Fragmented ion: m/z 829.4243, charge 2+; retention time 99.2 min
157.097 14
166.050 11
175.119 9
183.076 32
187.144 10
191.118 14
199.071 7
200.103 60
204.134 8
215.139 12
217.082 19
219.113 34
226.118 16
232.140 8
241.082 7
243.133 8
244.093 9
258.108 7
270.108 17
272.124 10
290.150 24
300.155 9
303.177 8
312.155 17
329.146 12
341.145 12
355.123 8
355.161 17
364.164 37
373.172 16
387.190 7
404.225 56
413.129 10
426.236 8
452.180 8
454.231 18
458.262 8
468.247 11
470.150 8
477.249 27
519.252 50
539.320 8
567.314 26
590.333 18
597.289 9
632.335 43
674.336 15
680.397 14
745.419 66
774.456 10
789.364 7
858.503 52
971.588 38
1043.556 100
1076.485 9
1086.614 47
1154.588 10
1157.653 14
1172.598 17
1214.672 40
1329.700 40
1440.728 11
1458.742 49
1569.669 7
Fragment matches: 175.119 y1; 183.076 b2-NH3; 199.071 internal-DT-H2O; 200.103 b2; 217.082 internal-DT; 232.140 y2; 244.093 internal-DGA; 258.108 internal-QE; 300.155 internal-ADL; 303.177 y3; 329.146 b3; 404.225 y4; 519.252 y5; 632.335 y6; 745.419 y7; 858.503 y8; 971.588 y9; 1086.614 y10; 1157.653 y11; 1214.672 y12; 1329.700 y13; 1440.728 y14-H2O; 1458.742 y14
Suggested sequence: AQEDGADLLLIDTAGR - 99%
Mods: none; Formula: C69H116N20O27; Theoretical neutral mass: 1656.8319 Da; Precursor mass error: +1.3 ppm; Matched intensity: 51%; Cleavages seen: 14 of 15; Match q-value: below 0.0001; Taxon: Ruegeria pomeroyi; Stretches of unproven order: A1-Q2
Apparently also in the isolation window: GVDTLEPGDALLIC(+57.02)GK (2+), giving 157.097 b2; 204.134 y2; 272.124 b3; 364.164 y3; 373.172 b4; 477.249 y4; 590.333 y5; 774.456 y7; 1043.556 y10; 1172.598 y11

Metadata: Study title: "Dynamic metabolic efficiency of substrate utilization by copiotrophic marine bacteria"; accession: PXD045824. Species in the dataset: Alteromonas macleodii and Ruegeria pomeroyi DSS-3. Cleavage enzyme: trypsin. Acquisition was done on Orbitrap Fusion.